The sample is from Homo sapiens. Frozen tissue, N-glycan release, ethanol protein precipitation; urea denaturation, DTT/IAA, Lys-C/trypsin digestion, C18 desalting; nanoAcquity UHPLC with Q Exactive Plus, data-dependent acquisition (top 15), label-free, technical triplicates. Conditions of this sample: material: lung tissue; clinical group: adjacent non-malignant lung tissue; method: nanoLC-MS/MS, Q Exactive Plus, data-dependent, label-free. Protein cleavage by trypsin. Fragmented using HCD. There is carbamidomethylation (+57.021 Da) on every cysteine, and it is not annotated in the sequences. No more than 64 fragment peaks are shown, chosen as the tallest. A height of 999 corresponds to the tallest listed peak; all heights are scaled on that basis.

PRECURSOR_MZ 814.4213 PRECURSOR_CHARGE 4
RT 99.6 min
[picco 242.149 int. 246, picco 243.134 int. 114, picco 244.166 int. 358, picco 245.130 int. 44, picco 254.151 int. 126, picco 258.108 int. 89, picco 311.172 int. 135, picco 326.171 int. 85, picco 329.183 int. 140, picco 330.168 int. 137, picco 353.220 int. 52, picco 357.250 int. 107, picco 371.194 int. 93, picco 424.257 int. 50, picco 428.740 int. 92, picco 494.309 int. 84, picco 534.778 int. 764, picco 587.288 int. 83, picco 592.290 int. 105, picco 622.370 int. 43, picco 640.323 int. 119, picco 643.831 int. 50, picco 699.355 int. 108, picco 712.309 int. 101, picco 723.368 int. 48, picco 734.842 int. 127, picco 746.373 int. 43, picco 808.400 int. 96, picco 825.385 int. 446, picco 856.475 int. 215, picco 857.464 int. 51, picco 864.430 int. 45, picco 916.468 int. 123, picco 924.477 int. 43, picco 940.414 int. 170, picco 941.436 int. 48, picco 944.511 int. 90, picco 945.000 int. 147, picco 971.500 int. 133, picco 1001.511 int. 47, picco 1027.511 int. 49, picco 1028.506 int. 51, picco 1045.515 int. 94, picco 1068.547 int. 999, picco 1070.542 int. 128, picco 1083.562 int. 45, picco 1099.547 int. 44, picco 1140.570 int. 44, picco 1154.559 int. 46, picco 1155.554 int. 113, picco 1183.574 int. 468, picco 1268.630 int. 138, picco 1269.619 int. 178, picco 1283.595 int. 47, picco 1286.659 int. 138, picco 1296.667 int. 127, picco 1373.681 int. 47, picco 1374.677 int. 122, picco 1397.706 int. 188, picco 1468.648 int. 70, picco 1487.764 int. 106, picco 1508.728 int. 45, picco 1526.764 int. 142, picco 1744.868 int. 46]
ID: GLASLEQLYLHFNQIETLDPDSFQHLPK via the M+1 peak (prob. 65%) / GLASLEQLYLHFN[Deamidated]QIETLDPDSFQHLPK (prob. 15%)
Precursor neutral mass: 3253.656 Da (M+1 peak)
Fragment ions (first sequence): 242.149: b3, 243.134: int. LE, 244.166: y2, 258.108: int. EQ, 311.172: b4-H2O, 326.171: int. LDP, 329.183: b4, 330.168: int. SLE, 357.250: y3, 371.194: int. LEQ, 424.257: b5-H2O, 428.740: y7^2, 494.309: y4, 534.778: y9^2, 592.290: y10^2, 622.370: y5, 640.323: y11-NH3^2, 699.355: b7, 712.309: int. PDSFQH, 856.475: y7, 971.500: y8, 1028.506: y26^3, 1068.547: y9, 1183.574: y10, 1269.619: y21-NH3^2, 1296.667: y11, 1397.706: y12, 1508.728: y13-H2O, 1526.764: y13